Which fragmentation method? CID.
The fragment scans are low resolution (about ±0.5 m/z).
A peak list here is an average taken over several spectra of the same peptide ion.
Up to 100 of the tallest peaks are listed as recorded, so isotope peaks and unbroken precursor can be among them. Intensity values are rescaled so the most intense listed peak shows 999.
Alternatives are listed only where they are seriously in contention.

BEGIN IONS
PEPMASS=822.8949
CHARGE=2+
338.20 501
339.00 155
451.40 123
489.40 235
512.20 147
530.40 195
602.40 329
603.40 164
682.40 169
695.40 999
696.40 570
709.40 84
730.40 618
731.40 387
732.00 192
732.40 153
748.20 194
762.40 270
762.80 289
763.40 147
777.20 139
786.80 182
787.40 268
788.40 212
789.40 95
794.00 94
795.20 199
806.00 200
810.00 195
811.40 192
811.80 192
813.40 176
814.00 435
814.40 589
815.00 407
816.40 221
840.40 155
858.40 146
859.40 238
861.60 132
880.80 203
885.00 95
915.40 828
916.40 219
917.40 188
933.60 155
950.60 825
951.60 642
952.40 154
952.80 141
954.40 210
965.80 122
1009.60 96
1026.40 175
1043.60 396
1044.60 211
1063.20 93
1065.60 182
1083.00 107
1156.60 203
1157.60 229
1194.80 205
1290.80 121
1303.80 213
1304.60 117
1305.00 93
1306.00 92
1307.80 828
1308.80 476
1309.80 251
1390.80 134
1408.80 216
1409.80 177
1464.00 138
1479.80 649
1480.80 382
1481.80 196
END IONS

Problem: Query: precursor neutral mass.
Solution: The expression (m/z − 1.00728) × 2 evaluates to 1643.775 Da.

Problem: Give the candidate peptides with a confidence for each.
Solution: IVEFLQGYDEITAM(+15.99) (99%)

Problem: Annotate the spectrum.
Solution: 338.20 y3, 451.40 y4, 695.40 y6, 858.40 y7, 915.40 y8, 1043.60 y9, 1156.60 y10, 1303.80 y11, 489.40 b4, 602.40 b5, 730.40 b6, 787.40 b7, 950.60 b8, 1065.60 b9, 1194.80 b10, 1307.80 b11, 1408.80 b12, 1479.80 b13, 840.40 y7-H2O, 933.60 b8-NH3, 1390.80 b12-H2O, 814.00 precursor-H2O^2, 603.40 b5 13C, 696.40 y6 13C, 916.40 y8 13C, 951.60 b8 13C, 1044.60 y9 13C, 1308.80 b11 13C, 1409.80 b12 13C, 1480.80 b13 13C

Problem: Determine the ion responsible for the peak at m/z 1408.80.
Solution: Peak m/z 1408.80 -> b12: the first 12 residues (IVEFLQGYDEIT), charge 1+.